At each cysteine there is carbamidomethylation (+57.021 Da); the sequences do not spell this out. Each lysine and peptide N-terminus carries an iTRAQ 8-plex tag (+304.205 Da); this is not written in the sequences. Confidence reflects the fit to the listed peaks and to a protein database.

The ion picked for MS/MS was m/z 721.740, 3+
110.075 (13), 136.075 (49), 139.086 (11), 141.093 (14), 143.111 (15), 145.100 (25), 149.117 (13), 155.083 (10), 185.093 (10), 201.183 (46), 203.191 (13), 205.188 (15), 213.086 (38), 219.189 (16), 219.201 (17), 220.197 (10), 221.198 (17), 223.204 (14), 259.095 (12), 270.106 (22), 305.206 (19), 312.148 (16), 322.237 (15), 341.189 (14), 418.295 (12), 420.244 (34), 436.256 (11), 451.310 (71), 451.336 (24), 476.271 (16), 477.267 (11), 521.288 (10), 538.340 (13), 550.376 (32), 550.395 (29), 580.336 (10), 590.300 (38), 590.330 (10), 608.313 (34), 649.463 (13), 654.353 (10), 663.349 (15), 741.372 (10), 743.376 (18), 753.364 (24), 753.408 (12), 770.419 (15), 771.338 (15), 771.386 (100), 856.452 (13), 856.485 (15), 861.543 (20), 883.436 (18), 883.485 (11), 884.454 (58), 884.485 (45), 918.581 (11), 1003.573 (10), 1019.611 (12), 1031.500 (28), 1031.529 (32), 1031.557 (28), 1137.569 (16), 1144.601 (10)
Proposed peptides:
1. DTSYLFITGPDVVK - secure, 99%
PTMs: only the fixed ones
Monoisotopic mass: 2162.2084 Da
Share of listed intensity explained: 39%
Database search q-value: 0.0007
From protein: Propionyl-CoA carboxylase beta chain, mitochondrial (PCCB, A0ABI7ZH36)
Protein positions: 311-324
Precursor neutral mass: 2162.198 Da
Stretches of unproven order: T8-G9, P10-D11
Peaks accounted for: b4 771.39 | y1 451.31 | b5 884.45 | imm Y 136.08 | b3-H2O 590.30 | b3 608.31 | b1 420.24 | b6 1031.53 | y2 550.40 | b4-H2O 753.36 | y5 861.54 | y3 649.46 | y7 1019.61 | b7 1144.60 | b2 521.29

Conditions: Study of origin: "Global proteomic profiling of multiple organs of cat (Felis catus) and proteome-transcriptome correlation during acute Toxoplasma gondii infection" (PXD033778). The sample was prepared from Felis catus. Experimental condition: time: 7 days post-infection. Protein cleavage by trypsin. Instrument = TripleTOF 5600.